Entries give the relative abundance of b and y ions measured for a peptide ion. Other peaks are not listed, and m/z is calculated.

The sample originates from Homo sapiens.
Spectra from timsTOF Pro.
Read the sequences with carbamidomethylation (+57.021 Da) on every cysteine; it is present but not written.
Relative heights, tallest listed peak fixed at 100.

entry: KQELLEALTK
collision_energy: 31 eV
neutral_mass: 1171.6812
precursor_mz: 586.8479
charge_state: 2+
mass: [248.16, 257.16, 361.24, 432.28, 499.29, 561.32, 612.37, 674.41, 741.41, 787.49, 812.45, 916.53, 925.54, 1026.58, 1044.59]
intensity: [36, 44, 66, 84, 100, 45, 41, 56, 40, 78, 81, 79, 17, 9, 38]
label: ["y2", "b2", "y3", "y4", "b4", "y5", "b5", "y6", "b6", "y7", "b7", "y8", "b8", "b9", "y9"]

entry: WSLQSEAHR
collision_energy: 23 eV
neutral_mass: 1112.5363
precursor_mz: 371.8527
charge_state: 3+
mass: [274.12, 300.15, 312.18, 364.18, 383.21, 387.20, 464.24, 512.26, 599.29, 727.35]
intensity: [43, 55, 9, 48, 43, 67, 100, 9, 87, 66]
label: ["b2", "y5 2+", "y2", "y6 2+", "y3", "b3", "y8 2+", "y4", "y5", "y6"]

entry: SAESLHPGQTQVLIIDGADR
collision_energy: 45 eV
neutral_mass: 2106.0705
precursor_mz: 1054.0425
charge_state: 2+
mass: [418.20, 488.24, 533.23, 625.29, 759.40, 872.48, 1461.77, 1619.85]
intensity: [25, 90, 11, 100, 57, 27, 25, 32]
label: ["y4", "b5", "y5", "b6", "y7", "y8", "b14", "y15"]

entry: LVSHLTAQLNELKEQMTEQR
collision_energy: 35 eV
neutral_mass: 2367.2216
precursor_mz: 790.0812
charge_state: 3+
mass: [300.19, 303.18, 432.22, 437.25, 482.28, 525.26, 533.27, 539.31, 550.33, 581.80, 603.83, 646.32, 651.38, 664.31, 703.34, 722.42, 759.88, 788.94, 792.37, 823.91, 850.48, 852.97, 909.95, 921.41, 963.56, 966.50, 969.01, 1035.03, 1049.50, 1078.54, 1097.56, 1162.59, 1206.65, 1291.63, 1405.67, 1447.83]
intensity: [35, 79, 78, 58, 64, 17, 47, 68, 15, 60, 69, 35, 38, 14, 89, 38, 58, 83, 79, 62, 33, 72, 65, 47, 15, 58, 19, 14, 51, 49, 57, 15, 100, 28, 67, 32]
label: ["b3", "y2", "y3", "b4", "b9 2+", "y8 2+", "y4", "b10 2+", "b5", "y9 2+", "b11 2+", "y10 2+", "b6", "y5", "y11 2+", "b7", "y12 2+", "b14 2+", "y6", "y13 2+", "b8", "b15 2+", "y15 2+", "y7", "b9", "y16 2+", "b17 2+", "y17 2+", "y8", "y18 2+", "b19 2+", "y9", "b11", "y10", "y11", "b13"]

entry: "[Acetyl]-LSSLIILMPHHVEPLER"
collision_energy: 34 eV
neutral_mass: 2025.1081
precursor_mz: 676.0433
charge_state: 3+
mass: [243.13, 304.16, 330.17, 417.25, 440.24, 443.25, 508.77, 514.30, 556.33, 557.29, 622.81, 643.34, 669.42, 679.36, 735.90, 742.41, 782.50, 792.44, 805.44, 848.98, 879.47, 892.50, 913.54, 1016.53, 1113.58, 1244.62, 1357.70, 1609.88]
intensity: [97, 9, 25, 35, 37, 46, 100, 56, 48, 96, 91, 70, 77, 78, 73, 43, 22, 99, 9, 90, 72, 9, 31, 9, 30, 42, 21, 9]
label: ["b2", "y2", "b3", "y3", "y7 2+", "b4", "y8 2+", "y4", "b5", "y9 2+", "y10 2+", "y5", "b6", "y11 2+", "y12 2+", "y6", "b7", "y13 2+", "b14 2+", "y14 2+", "y7", "y15 2+", "b8", "y8", "y9", "y10", "y11", "b14"]

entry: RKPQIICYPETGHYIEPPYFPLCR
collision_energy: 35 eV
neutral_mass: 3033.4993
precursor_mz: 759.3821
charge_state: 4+
mass: [273.15, 312.20, 335.15, 346.68, 368.75, 428.21, 448.23, 448.76, 476.74, 510.31, 525.27, 530.29, 545.29, 589.79, 623.40, 643.34, 646.33, 692.35, 693.86, 722.37, 736.48, 790.90, 855.42, 872.44, 896.51, 928.98, 952.47, 988.47, 993.50, 1042.03, 1049.52, 1059.58, 1070.00, 1150.02, 1156.63, 1172.08, 1178.57, 1206.56, 1245.62, 1291.65]
intensity: [25, 41, 14, 22, 30, 6, 45, 21, 25, 37, 55, 24, 100, 15, 24, 6, 19, 38, 10, 19, 5, 21, 29, 12, 6, 22, 21, 23, 25, 20, 4, 4, 14, 11, 19, 4, 18, 22, 30, 6]
label: ["y4 2+", "b5 2+", "y2", "y5 2+", "b6 2+", "y6 2+", "y3", "b7 2+", "y7 2+", "b4", "y8 2+", "b8 2+", "y4", "y9 2+", "b5", "b10 2+", "y10 2+", "y5", "b11 2+", "b12 2+", "b6", "b13 2+", "y6", "b14 2+", "b7", "b15 2+", "y7", "y16 2+", "b16 2+", "b17 2+", "y8", "b8", "y17 2+", "y18 2+", "b9", "b19 2+", "y9", "y19 2+", "b20 2+", "y10"]

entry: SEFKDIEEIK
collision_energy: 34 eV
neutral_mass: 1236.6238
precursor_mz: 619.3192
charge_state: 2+
mass: [217.08, 260.20, 364.15, 389.24, 492.25, 518.28, 607.27, 631.37, 720.36, 746.39, 849.40, 874.49, 978.44, 1021.56, 1091.53]
intensity: [64, 49, 45, 25, 53, 9, 46, 51, 32, 100, 34, 11, 38, 29, 46]
label: ["b2", "y2", "b3", "y3", "b4", "y4", "b5", "y5", "b6", "y6", "b7", "y7", "b8", "y8", "b9"]

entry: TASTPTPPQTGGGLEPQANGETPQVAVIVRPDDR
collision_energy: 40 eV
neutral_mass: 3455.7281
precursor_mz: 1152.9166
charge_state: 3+
mass: [290.15, 361.17, 485.28, 520.80, 559.27, 658.33, 757.40, 826.44, 870.48, 881.44, 883.46, 918.98, 1031.54, 1152.60, 1153.55, 1238.13, 1449.74, 1500.26, 1548.79, 1641.82]
intensity: [77, 59, 63, 94, 28, 18, 17, 100, 61, 72, 35, 66, 35, 15, 73, 15, 15, 55, 15, 15]
label: ["y2", "b4", "y8 2+", "y9 2+", "b6", "y5", "y6", "y15 2+", "y7", "b9", "y16 2+", "y17 2+", "y19 2+", "y21 2+", "b13", "y24 2+", "y28 2+", "y29 2+", "y30 2+", "b33 2+"]

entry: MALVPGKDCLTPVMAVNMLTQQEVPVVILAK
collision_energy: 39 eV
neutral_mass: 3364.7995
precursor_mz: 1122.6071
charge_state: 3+
mass: [331.23, 415.24, 543.39, 593.80, 662.90, 691.86, 739.51, 784.96, 792.90, 838.58, 842.44, 899.46, 967.62, 1021.52, 1095.68, 1136.07, 1200.10, 1223.74, 1264.62]
intensity: [37, 56, 97, 46, 39, 56, 100, 67, 16, 46, 13, 94, 32, 33, 41, 84, 29, 61, 13]
label: ["y3", "b4", "y5", "b11 2+", "y12 2+", "b13 2+", "y7", "y14 2+", "b15 2+", "y8", "b16 2+", "b17 2+", "y9", "b19 2+", "y10", "b21 2+", "b22 2+", "y11", "b23 2+"]